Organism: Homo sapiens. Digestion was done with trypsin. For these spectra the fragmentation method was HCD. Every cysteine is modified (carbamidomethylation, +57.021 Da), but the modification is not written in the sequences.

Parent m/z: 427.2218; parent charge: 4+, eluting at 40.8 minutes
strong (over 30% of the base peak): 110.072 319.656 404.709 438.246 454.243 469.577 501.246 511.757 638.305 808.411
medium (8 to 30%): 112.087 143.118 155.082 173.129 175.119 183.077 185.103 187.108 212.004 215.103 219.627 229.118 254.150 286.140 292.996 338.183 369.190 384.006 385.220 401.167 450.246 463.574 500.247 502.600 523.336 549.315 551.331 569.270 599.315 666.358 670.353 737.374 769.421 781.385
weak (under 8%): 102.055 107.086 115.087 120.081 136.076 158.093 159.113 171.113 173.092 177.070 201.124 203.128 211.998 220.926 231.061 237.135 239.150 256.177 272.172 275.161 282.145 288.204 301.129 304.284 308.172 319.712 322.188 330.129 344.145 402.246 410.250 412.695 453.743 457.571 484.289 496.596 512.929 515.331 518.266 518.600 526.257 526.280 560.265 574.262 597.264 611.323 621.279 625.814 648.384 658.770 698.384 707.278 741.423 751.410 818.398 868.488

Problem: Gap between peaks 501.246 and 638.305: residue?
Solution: The spacing of 137.059 matches histidine (H), whose residue mass is 137.059.

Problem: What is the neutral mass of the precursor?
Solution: In daltons, 1704.858, from (m/z − 1.00728) × 4.

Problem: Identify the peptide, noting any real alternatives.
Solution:
1. EAVRLDDVAVHYYR [confident, 99%]

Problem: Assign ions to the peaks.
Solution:
- 102.055: a1
- 110.072: H immonium
- 112.087: R-NH3 immonium
- 136.076: Y immonium
- 143.118: int AV-CO
- 158.093: y1-NH3
- 171.113: int AV
- 173.092: a2
- 175.119: y1
- 183.077: b2-H2O
- 187.108: int DV-CO
- 201.124: int LD-CO
- 215.103: int DV
- 219.627: b4-H2O^2
- 229.118: int LD
- 231.061: int DD
- 237.135: int VH
- 256.177: int VR
- 282.145: b3-H2O
- 286.140: int DVA
- 301.129: int HY
- 308.172: int AVH
- 319.656: y4^2
- 330.129: int DDV
- 338.183: y2
- 344.145: int LDD
- 369.190: y5^2
- 385.220: int RLD
- 401.167: int DDVA
- 404.709: y6^2
- 438.246: b4-H2O
- 454.243: y7^2
- 469.577: y11^3
- 484.289: int VRLD
- 500.247: int RLDD
- 501.246: y3
- 502.600: y12^3
- 511.757: y8^2
- 526.280: y13^3
- 551.331: b5-H2O
- 560.265: y9-H2O^2
- 569.270: y9^2
- 621.279: y4-NH3
- 625.814: y10^2
- 638.305: y4
- 666.358: b6-H2O
- 737.374: y5
- 781.385: b7-H2O
- 808.411: y6

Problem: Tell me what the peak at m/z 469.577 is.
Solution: m/z 469.577, ion y11^3, the last 11 residues (RLDDVAVHYYR), charge 3+.

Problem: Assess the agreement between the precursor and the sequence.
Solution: The deviation from the calculated m/z of 427.2219 is -0.2 ppm.

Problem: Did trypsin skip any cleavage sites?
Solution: 1, located after R4.

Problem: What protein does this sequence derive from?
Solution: FERM domain-containing protein 6 (FRMD6, Q96NE9), residues 222 to 235.